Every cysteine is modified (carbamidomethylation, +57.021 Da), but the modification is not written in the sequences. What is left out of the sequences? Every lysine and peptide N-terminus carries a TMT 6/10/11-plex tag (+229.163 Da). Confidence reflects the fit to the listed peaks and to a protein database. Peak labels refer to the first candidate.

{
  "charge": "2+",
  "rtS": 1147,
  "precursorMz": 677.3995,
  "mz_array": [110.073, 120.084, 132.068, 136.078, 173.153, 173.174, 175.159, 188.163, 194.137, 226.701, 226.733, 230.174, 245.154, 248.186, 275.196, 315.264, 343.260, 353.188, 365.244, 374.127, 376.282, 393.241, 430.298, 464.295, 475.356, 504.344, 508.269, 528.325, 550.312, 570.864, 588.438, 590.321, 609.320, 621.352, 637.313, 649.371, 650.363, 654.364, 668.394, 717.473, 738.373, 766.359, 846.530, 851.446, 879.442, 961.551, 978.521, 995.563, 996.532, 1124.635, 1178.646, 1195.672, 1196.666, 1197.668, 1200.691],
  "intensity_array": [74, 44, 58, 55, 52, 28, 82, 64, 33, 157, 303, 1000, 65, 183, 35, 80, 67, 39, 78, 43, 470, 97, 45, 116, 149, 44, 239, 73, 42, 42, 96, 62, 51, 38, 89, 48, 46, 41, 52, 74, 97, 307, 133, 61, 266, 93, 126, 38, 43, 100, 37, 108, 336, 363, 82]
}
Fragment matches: y1 at 376.282, y2 at 475.356, y3 at 588.438, y4 at 717.473, y5 at 846.530, y6 at 961.551, b1 at 393.241, b2 at 508.269, b3 at 637.313, b4 at 766.359, b5 at 879.442, b6 at 978.521, a1 at 365.244, a3 at 609.320, a4 at 738.373, a5 at 851.446, p-H2O++ at 668.394, N[Deamidated]EE internal at 374.127, immonium Y at 136.078, cleaved tag at 230.174
Leading candidate: YN[Deamidated]EELVK
Confidence in the match: very strong
Alternatives: none in contention
Modifications: deamidation on N2
Error: +18.5 ppm
Explained intensity: 54%
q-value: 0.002
Organism: Arabidopsis thaliana
Precursor neutral mass: 1352.784 Da
Order not shown by the fragments: none

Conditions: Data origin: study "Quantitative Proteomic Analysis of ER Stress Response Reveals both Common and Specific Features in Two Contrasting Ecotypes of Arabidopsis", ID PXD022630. The sample originates from Arabidopsis thaliana. Digestion was done with trypsin. Measured on Q Exactive (HCD).